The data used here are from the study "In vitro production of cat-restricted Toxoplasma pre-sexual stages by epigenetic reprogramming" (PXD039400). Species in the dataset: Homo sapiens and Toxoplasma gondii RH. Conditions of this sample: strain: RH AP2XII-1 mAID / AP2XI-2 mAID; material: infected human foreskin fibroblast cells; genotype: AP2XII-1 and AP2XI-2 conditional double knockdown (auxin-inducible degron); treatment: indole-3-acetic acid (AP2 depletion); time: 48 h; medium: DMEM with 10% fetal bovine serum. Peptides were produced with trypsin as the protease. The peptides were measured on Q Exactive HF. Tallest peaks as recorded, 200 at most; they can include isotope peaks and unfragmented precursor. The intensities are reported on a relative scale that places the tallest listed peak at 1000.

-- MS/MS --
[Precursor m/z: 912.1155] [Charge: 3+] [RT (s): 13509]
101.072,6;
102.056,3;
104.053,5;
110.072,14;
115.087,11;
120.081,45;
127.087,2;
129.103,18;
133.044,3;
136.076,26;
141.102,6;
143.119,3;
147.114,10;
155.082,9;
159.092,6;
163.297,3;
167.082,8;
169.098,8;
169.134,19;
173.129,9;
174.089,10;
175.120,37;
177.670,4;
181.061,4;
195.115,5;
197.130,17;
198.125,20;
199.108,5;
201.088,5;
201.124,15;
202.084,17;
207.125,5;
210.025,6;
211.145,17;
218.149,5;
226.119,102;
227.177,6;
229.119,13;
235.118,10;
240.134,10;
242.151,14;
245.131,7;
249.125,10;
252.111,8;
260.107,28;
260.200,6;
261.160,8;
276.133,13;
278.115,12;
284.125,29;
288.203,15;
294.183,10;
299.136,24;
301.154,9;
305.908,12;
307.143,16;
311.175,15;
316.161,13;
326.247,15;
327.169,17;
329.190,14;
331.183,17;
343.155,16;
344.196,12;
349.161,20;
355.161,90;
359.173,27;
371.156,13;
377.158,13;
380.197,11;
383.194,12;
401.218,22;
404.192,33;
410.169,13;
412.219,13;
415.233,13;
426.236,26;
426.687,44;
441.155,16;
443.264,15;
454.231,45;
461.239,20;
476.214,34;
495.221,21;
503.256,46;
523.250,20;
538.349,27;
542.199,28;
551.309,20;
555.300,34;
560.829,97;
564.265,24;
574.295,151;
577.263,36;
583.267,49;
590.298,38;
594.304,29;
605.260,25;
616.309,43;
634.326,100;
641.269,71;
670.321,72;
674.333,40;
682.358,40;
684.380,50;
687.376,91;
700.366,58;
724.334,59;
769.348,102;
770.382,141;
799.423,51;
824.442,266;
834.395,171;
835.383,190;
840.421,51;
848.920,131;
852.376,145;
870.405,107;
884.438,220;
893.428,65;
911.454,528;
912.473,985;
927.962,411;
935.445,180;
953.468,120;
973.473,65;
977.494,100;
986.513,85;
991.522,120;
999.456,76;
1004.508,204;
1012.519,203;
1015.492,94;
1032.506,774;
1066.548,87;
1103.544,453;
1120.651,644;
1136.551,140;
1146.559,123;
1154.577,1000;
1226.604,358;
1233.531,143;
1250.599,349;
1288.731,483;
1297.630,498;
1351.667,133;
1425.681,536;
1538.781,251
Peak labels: y1 +R (175.120), y3 +ND (404.192), y4 +V (503.256), y5 +A (574.295), y6 +L (687.376), y6(2+) (344.196), y7 +H (824.442), y8 +E (953.468), y9 +L (1066.548), y10 +C[+57.0215] (1226.604), y11 +A (1297.630), y12 +Q (1425.681), y13 +L (1538.781), y15(2+) +SA (848.920), y16(2+) +A (884.438), y17(2+) +S (927.962), y18(2+) +V (977.494), y22(2+) (1154.577), b2 +NS (202.084), b3 +P (299.136), y15-NH3(2+) (840.421), y19-NH3(2+) (1004.508), b4-NH3 (410.169), b20-H2O(2+) (1015.492), a2 (174.089), internal PG-CO (127.087), internal PG (155.082), internal PQ-CO (198.125), internal EA (201.088), internal PQ (226.119), internal LQ (242.151), internal PGE (284.125), internal PGEA (355.161), internal PGEAV (454.231), immonium Q (101.072), immonium E (102.056), immonium H (110.072), immonium C(cam) (133.044)
Rank 1: NSPQPGEAVSASALQAC[+57.0215]LEHLAVNDR
Probability: 99%
Modified residues: carbamidomethylation on C17
Calculated mass: 2733.3140 Da
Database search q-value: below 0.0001
From protein: Protein phosphatase inhibitor 2, putative (BN1205_022880, B9PGF7)
Taxon: Toxoplasma gondii
Residues the ladder does not order: N1-S2, P5-A8, S12-A13, N24-D25